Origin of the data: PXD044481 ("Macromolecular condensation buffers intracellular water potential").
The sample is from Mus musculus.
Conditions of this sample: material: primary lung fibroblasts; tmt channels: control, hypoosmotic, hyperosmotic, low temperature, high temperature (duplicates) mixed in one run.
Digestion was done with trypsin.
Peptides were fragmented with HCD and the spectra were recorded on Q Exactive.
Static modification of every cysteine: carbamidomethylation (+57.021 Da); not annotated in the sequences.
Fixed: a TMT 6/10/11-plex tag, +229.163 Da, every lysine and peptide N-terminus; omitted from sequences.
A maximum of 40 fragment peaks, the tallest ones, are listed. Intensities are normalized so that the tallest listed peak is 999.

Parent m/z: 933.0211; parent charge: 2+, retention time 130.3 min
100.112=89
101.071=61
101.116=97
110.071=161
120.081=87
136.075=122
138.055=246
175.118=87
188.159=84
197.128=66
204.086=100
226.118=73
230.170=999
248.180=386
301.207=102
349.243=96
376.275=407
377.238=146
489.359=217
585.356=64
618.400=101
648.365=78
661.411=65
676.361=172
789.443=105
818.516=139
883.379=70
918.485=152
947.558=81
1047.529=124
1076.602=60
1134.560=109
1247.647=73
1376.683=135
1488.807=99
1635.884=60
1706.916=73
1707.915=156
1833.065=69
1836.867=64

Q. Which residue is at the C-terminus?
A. The residue is lysine (K).

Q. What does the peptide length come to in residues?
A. 13 residues long.

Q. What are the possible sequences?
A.
- FGGGQLEESLELK, near certain, 99%

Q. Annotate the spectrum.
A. 101.071 -> imm Q; 120.081 -> imm F; 230.170 -> whole tag; 349.243 -> a_1; 376.275 -> y_1; 377.238 -> b_1; 489.359 -> y_2; 618.400 -> y_3; 648.365 -> a_5; 676.361 -> b_5; 789.443 -> b_6; 818.516 -> y_5; 918.485 -> b_7; 947.558 -> y_6; 1047.529 -> b_8; 1076.602 -> y_7; 1134.560 -> b_9; 1247.647 -> b_10; 1376.683 -> b_11; 1488.807 -> y_12

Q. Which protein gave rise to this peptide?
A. Methionine--tRNA ligase, cytoplasmic (Mars1, E9QB02), residues 819 to 831.